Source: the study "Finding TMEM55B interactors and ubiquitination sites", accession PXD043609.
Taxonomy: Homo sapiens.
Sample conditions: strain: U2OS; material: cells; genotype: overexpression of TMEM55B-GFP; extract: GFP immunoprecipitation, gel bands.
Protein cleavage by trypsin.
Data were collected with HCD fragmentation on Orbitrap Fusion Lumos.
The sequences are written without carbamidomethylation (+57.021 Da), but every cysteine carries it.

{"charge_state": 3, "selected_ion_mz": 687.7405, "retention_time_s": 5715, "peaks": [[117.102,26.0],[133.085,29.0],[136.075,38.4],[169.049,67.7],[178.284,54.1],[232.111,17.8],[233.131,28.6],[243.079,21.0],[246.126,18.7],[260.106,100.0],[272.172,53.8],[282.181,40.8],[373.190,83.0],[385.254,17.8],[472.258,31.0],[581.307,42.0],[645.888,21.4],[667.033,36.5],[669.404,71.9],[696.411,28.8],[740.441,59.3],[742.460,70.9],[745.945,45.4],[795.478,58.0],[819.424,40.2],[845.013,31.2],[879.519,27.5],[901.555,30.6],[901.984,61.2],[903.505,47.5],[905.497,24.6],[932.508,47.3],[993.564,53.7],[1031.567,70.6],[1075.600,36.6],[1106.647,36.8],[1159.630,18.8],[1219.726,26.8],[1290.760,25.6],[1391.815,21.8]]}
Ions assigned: {"y2+ +PR": 272.172, "y6+": 742.460, "y7+ +H": 879.519, "y8+ +N": 993.564, "y9+ +I": 1106.647, "y10+ +I": 1219.726, "y11+ +A": 1290.760, "y11++": 645.888, "y12+ +T": 1391.815, "y12++": 696.411, "y13++ +V": 745.945, "y14++ +V": 795.478, "y15++ +V": 845.013, "y16++ +L": 901.555, "b2+ +VC": 260.106, "b3+ +L": 373.190, "b4+ +V": 472.258, "a2+": 232.111}
Peptide matches:
1. VCLVVVTAIINHPLLFPR (0.99)
Modifications: only the fixed ones
Chemical formula: C97H161N25O22S
Monoisotopic mass: 2060.1969 Da
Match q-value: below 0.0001
From protein: Inositol 1,4,5-trisphosphate receptor-interacting protein (ITPRIP, Q8IWB1)
Residues: 8-25
Organism: Homo sapiens
Stretches of unproven order: V1-C2, P13-F16, P17-R18